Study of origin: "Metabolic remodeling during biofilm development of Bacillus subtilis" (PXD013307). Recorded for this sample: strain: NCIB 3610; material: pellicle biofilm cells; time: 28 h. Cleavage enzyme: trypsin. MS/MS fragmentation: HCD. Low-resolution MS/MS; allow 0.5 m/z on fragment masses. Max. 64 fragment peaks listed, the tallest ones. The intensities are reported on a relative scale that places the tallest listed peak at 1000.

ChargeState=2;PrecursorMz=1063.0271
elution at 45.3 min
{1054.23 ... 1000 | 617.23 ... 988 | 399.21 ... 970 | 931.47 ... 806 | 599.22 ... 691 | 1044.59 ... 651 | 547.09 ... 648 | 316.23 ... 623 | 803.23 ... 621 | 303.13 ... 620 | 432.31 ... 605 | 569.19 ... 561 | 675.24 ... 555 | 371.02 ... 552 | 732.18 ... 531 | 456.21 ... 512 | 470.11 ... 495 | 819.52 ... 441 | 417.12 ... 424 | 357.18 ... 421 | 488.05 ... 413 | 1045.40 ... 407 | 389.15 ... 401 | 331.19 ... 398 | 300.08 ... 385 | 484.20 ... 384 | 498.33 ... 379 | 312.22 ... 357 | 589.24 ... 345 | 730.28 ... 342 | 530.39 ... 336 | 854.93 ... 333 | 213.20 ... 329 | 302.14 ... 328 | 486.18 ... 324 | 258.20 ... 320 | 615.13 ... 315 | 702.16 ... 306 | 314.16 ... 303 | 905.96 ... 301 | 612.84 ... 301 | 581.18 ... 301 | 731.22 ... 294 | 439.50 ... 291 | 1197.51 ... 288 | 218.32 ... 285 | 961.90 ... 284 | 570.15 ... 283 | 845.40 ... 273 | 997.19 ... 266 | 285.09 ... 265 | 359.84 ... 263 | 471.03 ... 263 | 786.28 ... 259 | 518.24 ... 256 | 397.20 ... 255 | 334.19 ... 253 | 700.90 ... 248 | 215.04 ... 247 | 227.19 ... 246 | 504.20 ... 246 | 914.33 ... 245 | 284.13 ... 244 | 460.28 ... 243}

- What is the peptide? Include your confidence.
  SDLTAELTSYIQQKDEQR, probability 0.99

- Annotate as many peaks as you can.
  303.13 y2+ | 432.31 y3+ | 547.09 y4+ | 675.24 y5+ | 803.23 y6+ | 931.47 y7+ | 1044.59 y8+ | 819.52 y13++ | 854.93 y14++ | 961.90 y16++ | 316.23 b3+ | 417.12 b4+ | 488.05 b5+ | 617.23 b6+ | 730.28 b7+ | 285.09 y2-H2O+ | 786.28 y6-NH3+ | 914.33 y7-NH3+ | 399.21 b4-H2O+ | 470.11 b5-H2O+ | 599.22 b6-H2O+ | 460.28 a5+ | 1054.23 parent-H2O++ | 1045.40 y8+ isotope

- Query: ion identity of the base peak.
  What appears at m/z 1054.23 is parent-H2O++, namely the whole peptide after loss of water.

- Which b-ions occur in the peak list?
  b3, b4, b5, b6 and b7.